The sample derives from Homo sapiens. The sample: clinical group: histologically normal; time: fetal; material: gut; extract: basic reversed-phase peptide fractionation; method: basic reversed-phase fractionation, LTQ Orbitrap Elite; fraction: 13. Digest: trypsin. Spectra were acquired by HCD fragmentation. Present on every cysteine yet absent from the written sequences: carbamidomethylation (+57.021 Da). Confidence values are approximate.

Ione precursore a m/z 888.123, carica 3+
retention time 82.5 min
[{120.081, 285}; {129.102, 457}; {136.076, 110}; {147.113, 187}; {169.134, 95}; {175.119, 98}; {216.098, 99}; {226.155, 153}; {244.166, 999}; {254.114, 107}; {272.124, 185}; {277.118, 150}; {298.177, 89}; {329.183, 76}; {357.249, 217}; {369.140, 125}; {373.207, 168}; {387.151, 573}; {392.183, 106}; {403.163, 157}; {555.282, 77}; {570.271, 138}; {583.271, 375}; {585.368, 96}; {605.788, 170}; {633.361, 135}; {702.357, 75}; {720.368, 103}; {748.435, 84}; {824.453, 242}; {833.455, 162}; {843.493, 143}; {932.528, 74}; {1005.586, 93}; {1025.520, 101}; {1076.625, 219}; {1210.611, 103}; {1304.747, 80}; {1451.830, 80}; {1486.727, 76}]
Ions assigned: y1+ (147.113); y2+ (244.166); y3+ (357.249); y5+ (585.368); y1-H2O+ (129.102); y2-H2O+ (226.155); int. LTN (329.183); int. YLD (392.183); Imm-F (120.081); Imm-Y (136.076)
Putative peptide: [+42.0106]-KDDPLTNLNTAFDVAEKYLDIPK
ID confidence: 60%
Neutral mass: 2661.347 Da